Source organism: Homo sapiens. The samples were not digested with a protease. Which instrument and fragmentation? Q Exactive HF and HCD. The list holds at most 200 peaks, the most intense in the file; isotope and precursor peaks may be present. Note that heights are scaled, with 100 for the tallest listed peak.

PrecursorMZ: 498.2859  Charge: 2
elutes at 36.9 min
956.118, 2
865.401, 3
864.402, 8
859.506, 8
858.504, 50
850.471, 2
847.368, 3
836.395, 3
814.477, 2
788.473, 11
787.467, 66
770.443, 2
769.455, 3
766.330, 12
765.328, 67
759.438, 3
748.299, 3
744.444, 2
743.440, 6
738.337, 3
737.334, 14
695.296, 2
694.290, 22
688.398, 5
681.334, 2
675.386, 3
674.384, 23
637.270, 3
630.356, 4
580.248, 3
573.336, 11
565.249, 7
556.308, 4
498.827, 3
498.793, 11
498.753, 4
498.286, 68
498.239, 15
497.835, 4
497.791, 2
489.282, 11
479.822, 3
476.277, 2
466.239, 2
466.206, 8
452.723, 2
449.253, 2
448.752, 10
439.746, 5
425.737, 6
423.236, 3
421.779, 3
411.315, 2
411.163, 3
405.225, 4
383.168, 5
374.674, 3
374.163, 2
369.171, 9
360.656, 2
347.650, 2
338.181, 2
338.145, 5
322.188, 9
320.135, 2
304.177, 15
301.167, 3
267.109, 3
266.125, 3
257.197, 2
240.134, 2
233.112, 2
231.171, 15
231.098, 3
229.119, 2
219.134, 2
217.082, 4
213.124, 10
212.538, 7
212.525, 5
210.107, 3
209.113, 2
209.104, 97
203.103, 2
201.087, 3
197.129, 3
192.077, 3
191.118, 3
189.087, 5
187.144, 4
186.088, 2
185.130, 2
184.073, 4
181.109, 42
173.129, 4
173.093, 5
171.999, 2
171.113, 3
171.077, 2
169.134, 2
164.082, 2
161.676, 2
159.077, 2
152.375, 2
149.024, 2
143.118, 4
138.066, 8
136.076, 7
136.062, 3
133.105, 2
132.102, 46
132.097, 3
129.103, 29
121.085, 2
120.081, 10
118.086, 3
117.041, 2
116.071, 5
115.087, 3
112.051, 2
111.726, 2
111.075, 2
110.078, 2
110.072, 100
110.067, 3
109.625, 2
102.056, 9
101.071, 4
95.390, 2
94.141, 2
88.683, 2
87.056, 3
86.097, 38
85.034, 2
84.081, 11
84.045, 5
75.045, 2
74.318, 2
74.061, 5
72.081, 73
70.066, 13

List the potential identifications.
HAITPRTTV
Reliability: 0.99

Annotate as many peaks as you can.
70.066 -> P immonium, 72.081 -> V immonium, 74.061 -> T immonium, 86.097 -> L/I immonium, 110.072 -> H immonium, 111.075 -> H immonium M+1, 118.086 -> y(1), 181.109 -> a(2), 185.130 -> internal AI, 203.103 -> internal TT, 209.104 -> b(2), 210.107 -> b(2) M+1, 219.134 -> y(2), 304.177 -> b(3)-H2O, 322.188 -> b(3), 405.225 -> b(4)-H2O, 423.236 -> b(4), 439.746 -> b(8)++, 489.282 -> precursor-H2O++, 498.286 -> precursor++, 556.308 -> y(5)-NH3, 573.336 -> y(5), 674.384 -> y(6), 675.386 -> y(6) M+1, 769.455 -> y(7)-H2O, 770.443 -> y(7)-NH3, 787.467 -> y(7), 788.473 -> y(7) M+1, 858.504 -> y(8), 859.506 -> y(8) M+1

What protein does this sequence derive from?
Sodium/potassium/calcium exchanger 1 (SLC24A1, O60721), residues 212 to 220.

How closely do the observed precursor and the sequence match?
Calculation gives m/z 498.2853, hence an error of +1.3 ppm.

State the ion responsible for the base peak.
Identity of m/z 110.072: H immonium - the immonium ion of histidine.

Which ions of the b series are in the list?
b2, b3, b4 and b8.